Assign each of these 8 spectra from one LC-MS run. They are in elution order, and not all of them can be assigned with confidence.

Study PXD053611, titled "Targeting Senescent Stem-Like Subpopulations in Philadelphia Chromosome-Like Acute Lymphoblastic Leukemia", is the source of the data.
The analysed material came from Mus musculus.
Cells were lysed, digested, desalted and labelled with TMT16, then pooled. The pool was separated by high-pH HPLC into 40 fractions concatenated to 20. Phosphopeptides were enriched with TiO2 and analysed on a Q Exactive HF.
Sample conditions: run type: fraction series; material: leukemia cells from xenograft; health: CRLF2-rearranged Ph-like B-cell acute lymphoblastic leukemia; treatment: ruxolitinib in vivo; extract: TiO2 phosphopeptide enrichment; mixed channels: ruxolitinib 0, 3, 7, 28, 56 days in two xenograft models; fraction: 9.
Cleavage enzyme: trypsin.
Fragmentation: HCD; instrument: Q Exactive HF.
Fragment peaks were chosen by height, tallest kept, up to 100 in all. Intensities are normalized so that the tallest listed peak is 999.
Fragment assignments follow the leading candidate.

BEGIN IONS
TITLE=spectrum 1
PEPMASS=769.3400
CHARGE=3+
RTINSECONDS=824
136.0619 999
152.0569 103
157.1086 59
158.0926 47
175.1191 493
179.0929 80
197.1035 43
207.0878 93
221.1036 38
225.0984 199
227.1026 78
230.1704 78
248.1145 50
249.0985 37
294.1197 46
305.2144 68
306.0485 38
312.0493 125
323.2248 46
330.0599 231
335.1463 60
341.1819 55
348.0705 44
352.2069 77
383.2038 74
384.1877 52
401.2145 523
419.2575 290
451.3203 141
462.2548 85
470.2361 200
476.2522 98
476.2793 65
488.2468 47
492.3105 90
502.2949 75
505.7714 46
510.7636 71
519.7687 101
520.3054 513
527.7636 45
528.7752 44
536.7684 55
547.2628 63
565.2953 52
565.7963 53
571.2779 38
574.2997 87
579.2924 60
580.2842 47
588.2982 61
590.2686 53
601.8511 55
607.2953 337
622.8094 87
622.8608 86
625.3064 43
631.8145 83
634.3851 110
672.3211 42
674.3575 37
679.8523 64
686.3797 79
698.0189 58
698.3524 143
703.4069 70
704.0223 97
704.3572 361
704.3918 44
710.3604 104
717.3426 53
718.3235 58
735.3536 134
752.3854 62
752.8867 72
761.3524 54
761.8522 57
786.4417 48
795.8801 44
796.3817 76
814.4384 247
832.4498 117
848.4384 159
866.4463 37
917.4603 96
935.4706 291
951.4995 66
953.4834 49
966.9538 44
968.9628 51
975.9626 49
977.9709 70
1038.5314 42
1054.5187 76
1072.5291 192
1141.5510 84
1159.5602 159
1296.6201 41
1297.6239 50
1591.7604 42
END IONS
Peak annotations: 175.1191: y1 +R, 401.2145: y3 +PE, 419.2575: b1 +[TMTpro]-N, 520.3054: b2 +T, 157.1086: y1-H2O, 158.0926: y1-NH3, 383.2038: y3-H2O, 384.1877: y3-NH3, 470.2361: y4-H3PO4, 607.2953: y5-H3PO4, 735.3536: y6-H3PO4, 848.4384: y7-H3PO4, 935.4706: y8-H3PO4, 1072.5291: y9-H3PO4, 536.7684: y9-H3PO4^2, 1159.5602: y10-H3PO4, 580.2842: y10-H3PO4^2, 1296.6201: y11-H3PO4, 502.2949: b2-H2O, 686.3797: b4-H3PO4, 814.4384: b5-H3PO4, 951.4995: b6-H3PO4, 476.2522: b6-H3PO4^2, 1038.5314: b7-H3PO4, 519.7687: b7-H3PO4^2, 588.2982: b8-H3PO4^2, 631.8145: b9-H3PO4^2, 752.3854: b11-H3PO4^2, 492.3105: a2, 197.1035: internal-HS-CO, 207.0878: internal-HS-H2O, 225.0984: internal-HS, 227.1026: internal-PE, 305.2144: cleaved tag, 752.8867: b11-H3PO4^2 13C, 1297.6239: y11-H3PO4 13C
Match: [TMTpro]-NTPS[Phospho]QHSHSIQHS[Phospho]PER
P(correct): 98%
PTMs: a TMTpro tag on the N-terminus, phosphorylation on S4 and phosphorylation on S13; Bond coverage: 4 of 15; Measured neutral mass: 2304.998 Da; Residues whose order the peaks leave open: P3-S13, P14-E15

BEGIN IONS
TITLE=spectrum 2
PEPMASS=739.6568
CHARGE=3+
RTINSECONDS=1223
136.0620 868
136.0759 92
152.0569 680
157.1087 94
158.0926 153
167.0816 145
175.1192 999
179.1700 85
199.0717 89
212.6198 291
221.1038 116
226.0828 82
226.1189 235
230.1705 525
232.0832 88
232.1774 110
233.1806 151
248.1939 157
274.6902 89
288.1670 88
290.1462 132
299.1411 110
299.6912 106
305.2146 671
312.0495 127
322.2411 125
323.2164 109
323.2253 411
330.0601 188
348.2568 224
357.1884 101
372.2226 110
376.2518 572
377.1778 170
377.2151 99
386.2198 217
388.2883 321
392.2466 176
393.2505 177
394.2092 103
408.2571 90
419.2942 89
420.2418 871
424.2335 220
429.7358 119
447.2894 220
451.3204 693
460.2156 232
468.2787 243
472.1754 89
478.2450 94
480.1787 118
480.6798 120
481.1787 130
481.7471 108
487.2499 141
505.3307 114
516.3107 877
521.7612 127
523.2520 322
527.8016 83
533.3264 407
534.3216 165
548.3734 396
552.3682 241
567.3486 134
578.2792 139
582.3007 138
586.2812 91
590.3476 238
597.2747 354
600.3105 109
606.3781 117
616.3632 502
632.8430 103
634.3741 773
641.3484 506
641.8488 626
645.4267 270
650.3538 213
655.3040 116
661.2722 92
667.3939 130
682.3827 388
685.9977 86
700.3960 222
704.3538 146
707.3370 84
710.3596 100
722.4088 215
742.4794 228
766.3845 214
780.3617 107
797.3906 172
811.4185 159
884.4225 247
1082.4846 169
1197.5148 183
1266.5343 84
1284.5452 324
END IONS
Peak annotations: 175.1192: y1 +R, 290.1462: y2 +D, 377.1778: y3 +S, 661.2722: y5 +HM[Oxidation], 420.2418: b1 +[TMTpro]-D, 533.3264: b2 +L, 634.3741: b3 +T, 386.2198: b4^2 +H, 429.7358: b5^2 +S, 487.2499: b6^2 +D, 157.1087: y1-H2O, 158.0926: y1-NH3, 460.2156: y4-CH4SO, 597.2747: y5-CH4SO, 710.3596: y6-CH4SO, 797.3906: y7-CH4SO, 884.4225: y8-CH4SO, 616.3632: b3-H2O, 377.2151: b4-H2O^2, 478.2450: b6-H2O^2, 521.7612: b7-H3PO4^2, 586.2812: b8-H3PO4^2, 392.2466: a1, 505.3307: a2, 606.3781: a3, 305.2146: cleaved tag
Match: [TMTpro]-DLTHSDS[Phospho]ESSLHM[Oxidation]SDR
P(correct): 75%
Not ruled out: [TMTpro]-DLTHS[Phospho]DSESSLHM[Oxidation]SDR [20%]
Measured neutral mass: 2215.949 Da

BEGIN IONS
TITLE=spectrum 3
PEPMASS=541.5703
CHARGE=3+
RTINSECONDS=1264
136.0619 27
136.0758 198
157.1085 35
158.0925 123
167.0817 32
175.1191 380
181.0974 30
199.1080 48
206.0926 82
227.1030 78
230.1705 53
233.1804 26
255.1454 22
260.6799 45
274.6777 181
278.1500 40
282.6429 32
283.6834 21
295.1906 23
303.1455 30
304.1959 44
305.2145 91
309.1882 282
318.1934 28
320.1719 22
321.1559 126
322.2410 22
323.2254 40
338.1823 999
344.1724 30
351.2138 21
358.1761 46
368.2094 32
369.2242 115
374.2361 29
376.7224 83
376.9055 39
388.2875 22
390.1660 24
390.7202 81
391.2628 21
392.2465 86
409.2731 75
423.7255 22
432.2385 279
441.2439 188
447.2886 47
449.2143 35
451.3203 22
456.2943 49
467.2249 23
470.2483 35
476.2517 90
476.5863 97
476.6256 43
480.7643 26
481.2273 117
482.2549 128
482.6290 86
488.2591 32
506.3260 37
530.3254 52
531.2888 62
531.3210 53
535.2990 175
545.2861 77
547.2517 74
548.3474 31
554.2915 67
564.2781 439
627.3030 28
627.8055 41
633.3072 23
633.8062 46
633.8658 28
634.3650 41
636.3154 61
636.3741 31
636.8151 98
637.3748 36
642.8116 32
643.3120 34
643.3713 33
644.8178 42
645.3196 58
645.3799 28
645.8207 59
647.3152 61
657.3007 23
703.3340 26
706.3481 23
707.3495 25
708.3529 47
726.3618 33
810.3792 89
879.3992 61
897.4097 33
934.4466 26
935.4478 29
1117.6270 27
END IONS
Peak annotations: 175.1191: y1 +R, 338.1823: y2 +Y, 467.2249: y3 +E, 564.2781: y4 +P, 282.6429: y4^2, 392.2465: b1 +[TMTpro]-S, 548.3474: b2 +R, 274.6777: b2^2, 358.1761: b3^2 +S[Phospho], 157.1085: y1-H2O, 158.0925: y1-NH3, 320.1719: y2-H2O, 321.1559: y2-NH3, 449.2143: y3-H2O, 547.2517: y4-NH3, 647.3152: y5-H3PO4, 810.3792: y6-H3PO4, 531.3210: b2-NH3, 309.1882: b3-H3PO4^2, 390.7202: b4-H3PO4^2, 481.2273: b5-H3PO4^2, 199.1080: internal-PE-CO, 227.1030: internal-PE, 390.1660: internal-PEY, 136.0758: Imm-Y, 305.2145: cleaved tag
Match: [TMTpro]-SRS[Phospho]YT[Phospho]PEYR
P(correct): 99%
PTMs: a TMTpro tag on the N-terminus, phosphorylation on S3 and phosphorylation on T5; Bond coverage: 7 of 8; Measured neutral mass: 1621.689 Da; Residues whose order the peaks leave open: Y4-T5

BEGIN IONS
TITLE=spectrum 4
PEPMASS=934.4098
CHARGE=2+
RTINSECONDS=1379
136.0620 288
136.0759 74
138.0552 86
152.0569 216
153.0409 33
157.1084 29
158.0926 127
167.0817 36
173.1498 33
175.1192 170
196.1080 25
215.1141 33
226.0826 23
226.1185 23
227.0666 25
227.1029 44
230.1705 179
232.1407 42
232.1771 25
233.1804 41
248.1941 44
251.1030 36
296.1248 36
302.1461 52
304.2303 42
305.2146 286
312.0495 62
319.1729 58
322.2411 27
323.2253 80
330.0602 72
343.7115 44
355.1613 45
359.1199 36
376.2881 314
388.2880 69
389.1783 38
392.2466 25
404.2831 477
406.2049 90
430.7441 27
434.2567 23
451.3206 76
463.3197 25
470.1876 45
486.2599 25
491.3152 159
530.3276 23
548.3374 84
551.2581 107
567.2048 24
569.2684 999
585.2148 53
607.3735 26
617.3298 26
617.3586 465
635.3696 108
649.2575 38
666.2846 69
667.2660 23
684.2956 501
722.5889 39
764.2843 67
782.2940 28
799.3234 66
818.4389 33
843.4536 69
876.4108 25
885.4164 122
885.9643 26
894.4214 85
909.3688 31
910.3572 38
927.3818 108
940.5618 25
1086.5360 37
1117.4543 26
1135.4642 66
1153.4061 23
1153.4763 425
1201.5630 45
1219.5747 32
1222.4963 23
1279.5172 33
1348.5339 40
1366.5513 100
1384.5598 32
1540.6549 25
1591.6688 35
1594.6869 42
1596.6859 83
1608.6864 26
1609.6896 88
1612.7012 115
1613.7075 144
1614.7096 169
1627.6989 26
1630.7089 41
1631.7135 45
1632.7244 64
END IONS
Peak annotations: 175.1192: y1 +R, 232.1407: y2 +G, 319.1729: y3 +S, 406.2049: y4 +S, 569.2684: y5 +Y, 684.2956: y6 +D, 799.3234: y7 +D, 927.3818: y8 +Q, 1153.4763: y10 +PE, 404.2831: b1 +[TMTpro]-V, 491.3152: b2 +S, 548.3374: b3 +G, 157.1084: y1-H2O, 158.0926: y1-NH3, 215.1141: y2-NH3, 302.1461: y3-NH3, 389.1783: y4-NH3, 551.2581: y5-H2O, 666.2846: y6-H2O, 667.2660: y6-NH3, 782.2940: y7-NH3, 909.3688: y8-H2O, 910.3572: y8-NH3, 1135.4642: y10-H2O, 1222.4963: y11-H3PO4, 1279.5172: y12-H3PO4, 1366.5513: y13-H3PO4, 530.3276: b3-H2O, 617.3586: b4-H3PO4, 843.4536: b6-H3PO4, 1086.5360: b8-H3PO4, 1201.5630: b9-H3PO4, 376.2881: a1, 463.3197: a2, 885.4164: p-H3PO4^2, 227.1029: internal-PE, 251.1030: internal-YS, 355.1613: internal-PEQ, 359.1199: internal-QDD, 470.1876: internal-PEQD, 585.2148: internal-PEQDD, 136.0759: Imm-Y, 305.2146: cleaved tag
Match: [TMTpro]-VSGS[Phospho]PEQDDYSSGR
P(correct): 99%
PTMs: a TMTpro tag on the N-terminus and phosphorylation on S4; Bond coverage: 12 of 13; Measured neutral mass: 1866.805 Da; Residues whose order the peaks leave open: P5-E6

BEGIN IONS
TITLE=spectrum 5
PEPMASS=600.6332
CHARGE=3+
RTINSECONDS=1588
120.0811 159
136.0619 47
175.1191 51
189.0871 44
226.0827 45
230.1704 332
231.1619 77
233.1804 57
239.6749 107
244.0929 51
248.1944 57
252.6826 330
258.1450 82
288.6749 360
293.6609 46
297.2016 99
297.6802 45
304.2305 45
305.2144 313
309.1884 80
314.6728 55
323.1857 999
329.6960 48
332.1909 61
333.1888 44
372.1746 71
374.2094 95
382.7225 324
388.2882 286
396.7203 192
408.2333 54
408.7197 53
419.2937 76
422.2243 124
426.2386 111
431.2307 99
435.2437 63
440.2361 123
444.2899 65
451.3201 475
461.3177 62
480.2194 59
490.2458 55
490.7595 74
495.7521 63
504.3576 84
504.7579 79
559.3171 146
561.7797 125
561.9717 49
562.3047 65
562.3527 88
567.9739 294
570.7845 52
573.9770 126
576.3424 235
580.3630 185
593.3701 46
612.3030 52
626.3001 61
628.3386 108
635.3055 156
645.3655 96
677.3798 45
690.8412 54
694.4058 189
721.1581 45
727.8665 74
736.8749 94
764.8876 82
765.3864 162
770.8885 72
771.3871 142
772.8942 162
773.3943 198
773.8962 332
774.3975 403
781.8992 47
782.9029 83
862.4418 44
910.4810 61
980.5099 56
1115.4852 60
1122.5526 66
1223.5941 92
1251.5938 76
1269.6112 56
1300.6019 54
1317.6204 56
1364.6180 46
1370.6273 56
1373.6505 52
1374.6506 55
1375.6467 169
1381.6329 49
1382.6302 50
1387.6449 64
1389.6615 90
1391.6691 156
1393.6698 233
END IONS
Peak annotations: 451.3201: y1 +K[TMTpro], 580.3630: y2 +E, 694.4058: y3 +N, 910.4810: y5 +SE, 461.3177: b1 +[TMTpro]-R, 231.1619: b1^2, 576.3424: b2 +D, 288.6749: b2^2, 372.1746: b3^2 +S[Phospho], 562.3527: y2-H2O, 677.3798: y3-NH3, 559.3171: b2-NH3, 645.3655: b3-H3PO4, 323.1857: b3-H3PO4^2, 396.7203: b4-H3PO4^2, 440.2361: b5-H3PO4^2, 480.2194: b5-H2O^2, 504.7579: b6-H3PO4^2, 1122.5526: b7-H3PO4, 561.7797: b7-H3PO4^2, 1251.5938: b8-H3PO4, 626.3001: b8-H3PO4^2, 567.9739: p-H3PO4^3, 120.0811: Imm-F, 305.2144: cleaved tag
Match: [TMTpro]-RDS[Phospho]FSENEK[TMTpro]
P(correct): 99%
PTMs: a TMTpro tag on the N-terminus, phosphorylation on S3 and a TMTpro tag on K9; Bond coverage: 7 of 8; Measured neutral mass: 1798.878 Da; Residues whose order the peaks leave open: S5-E6

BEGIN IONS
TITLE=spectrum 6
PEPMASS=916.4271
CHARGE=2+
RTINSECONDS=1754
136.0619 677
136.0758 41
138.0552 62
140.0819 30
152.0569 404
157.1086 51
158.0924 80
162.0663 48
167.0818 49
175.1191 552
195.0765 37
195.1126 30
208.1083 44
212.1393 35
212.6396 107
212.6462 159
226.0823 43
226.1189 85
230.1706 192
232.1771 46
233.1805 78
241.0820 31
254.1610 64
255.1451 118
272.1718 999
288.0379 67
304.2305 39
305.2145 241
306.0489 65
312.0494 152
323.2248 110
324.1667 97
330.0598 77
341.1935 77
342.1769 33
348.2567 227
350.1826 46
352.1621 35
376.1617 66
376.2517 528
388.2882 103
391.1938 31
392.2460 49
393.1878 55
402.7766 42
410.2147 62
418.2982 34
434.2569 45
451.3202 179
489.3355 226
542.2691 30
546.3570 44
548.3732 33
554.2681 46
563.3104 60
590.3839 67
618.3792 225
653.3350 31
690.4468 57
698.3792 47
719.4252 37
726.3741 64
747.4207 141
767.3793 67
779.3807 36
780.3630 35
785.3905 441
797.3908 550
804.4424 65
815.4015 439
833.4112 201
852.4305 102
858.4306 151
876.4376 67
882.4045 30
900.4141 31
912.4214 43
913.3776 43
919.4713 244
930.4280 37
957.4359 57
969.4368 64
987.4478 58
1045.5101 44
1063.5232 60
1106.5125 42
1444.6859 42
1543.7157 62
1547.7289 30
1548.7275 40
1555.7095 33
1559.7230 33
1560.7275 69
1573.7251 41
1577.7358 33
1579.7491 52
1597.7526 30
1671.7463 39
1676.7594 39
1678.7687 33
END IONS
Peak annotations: 175.1191: y1 +R, 272.1718: y2 +P, 913.3776: y9, 376.2517: b1 +[TMTpro]-A, 489.3355: b2 +L, 618.3792: b3 +E, 747.4207: b4 +E, 804.4424: b5 +G, 919.4713: b6 +D, 1063.5232: b8 +GS, 157.1086: y1-H2O, 158.0924: y1-NH3, 254.1610: y2-H2O, 255.1451: y2-NH3, 341.1935: y3-H3PO4, 376.1617: y7-H2O^2, 815.4015: y9-H3PO4, 930.4280: y10-H3PO4, 987.4478: y11-H3PO4, 1045.5101: b8-H2O, 348.2567: a1, 590.3839: a3, 719.4252: a4, 305.2145: cleaved tag
Match: [TMTpro]-ALEEGDGSVSGSS[Phospho]PR
P(correct): 70%
Not ruled out: [TMTpro]-ALEEGDGSVS[Phospho]GSSPR [20%]; [TMTpro]-ALEEGDGSVSGS[Phospho]SPR [5%]
Measured neutral mass: 1830.840 Da

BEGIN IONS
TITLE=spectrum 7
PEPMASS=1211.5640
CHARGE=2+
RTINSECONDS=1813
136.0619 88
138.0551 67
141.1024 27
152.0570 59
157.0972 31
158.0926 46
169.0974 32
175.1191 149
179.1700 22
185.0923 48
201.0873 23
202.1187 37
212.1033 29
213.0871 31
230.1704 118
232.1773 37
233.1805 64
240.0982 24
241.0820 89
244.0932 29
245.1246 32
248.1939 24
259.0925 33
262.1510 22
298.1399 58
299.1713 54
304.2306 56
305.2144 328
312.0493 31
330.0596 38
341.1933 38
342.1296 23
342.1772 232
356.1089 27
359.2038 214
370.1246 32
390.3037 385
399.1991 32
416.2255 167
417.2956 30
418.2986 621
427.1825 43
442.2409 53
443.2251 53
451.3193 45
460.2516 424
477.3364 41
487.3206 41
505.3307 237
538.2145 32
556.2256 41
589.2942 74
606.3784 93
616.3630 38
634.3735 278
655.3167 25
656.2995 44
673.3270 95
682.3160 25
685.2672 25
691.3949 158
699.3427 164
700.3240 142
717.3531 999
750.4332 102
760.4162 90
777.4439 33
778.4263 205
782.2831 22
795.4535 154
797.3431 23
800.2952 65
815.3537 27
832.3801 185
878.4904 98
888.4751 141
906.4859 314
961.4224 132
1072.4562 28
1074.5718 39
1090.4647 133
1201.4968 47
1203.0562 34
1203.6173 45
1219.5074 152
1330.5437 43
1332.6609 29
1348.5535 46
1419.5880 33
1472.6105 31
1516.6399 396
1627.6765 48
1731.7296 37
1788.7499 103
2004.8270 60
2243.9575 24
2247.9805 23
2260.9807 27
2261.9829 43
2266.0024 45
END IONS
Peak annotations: nothing assigned
Match: no peptide assigned
Measured neutral mass: 2421.113 Da

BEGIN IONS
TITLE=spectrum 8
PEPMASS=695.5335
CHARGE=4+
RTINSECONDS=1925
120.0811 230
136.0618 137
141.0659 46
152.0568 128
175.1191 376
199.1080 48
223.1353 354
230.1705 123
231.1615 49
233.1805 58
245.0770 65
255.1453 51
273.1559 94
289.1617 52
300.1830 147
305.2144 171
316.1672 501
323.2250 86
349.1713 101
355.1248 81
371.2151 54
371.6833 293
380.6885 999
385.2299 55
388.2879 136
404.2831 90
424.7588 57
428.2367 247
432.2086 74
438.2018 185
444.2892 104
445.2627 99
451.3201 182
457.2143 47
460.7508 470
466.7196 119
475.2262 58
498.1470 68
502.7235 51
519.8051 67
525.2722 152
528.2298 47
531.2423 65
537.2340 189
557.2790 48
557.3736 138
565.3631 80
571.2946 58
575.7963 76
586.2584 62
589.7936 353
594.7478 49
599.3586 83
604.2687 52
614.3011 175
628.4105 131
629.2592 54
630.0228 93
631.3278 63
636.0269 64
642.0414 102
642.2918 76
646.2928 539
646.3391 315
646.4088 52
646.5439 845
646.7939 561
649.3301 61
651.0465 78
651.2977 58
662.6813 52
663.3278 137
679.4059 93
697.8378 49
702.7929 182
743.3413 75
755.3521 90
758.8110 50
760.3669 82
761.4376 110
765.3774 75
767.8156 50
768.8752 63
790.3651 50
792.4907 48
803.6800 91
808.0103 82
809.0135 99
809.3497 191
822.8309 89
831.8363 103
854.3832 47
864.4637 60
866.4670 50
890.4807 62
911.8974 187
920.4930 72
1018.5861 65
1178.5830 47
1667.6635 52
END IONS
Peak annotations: 175.1191: y1 +R, 445.2627: y4 +GGR, 223.1353: y4^2, 631.3278: y6 +GE, 316.1672: y6^2, 760.3669: y7 +E, 380.6885: y7^2, 438.2018: y8^2 +D, 502.7235: y9^2 +E, 231.1615: b1^2 +[+304.2071]-R, 323.2250: b3^2 +IA, 371.2151: y3-NH3, 428.2367: y4-NH3, 557.2790: y5-NH3, 614.3011: y6-NH3, 743.3413: y7-NH3, 371.6833: y7-H2O^2, 537.2340: y10-H3PO4^2, 594.7478: y11-H3PO4^2, 557.3736: b2-NH3, 628.4105: b3-NH3, 120.0811: Imm-F, 305.2144: cleaved tag
Match: [+304.2071]-RIAC[+58.0055]DEEFS[+79.9663]DS[+79.9663]EDEGEGGRR
P(correct): 90%
Measured neutral mass: 2778.105 Da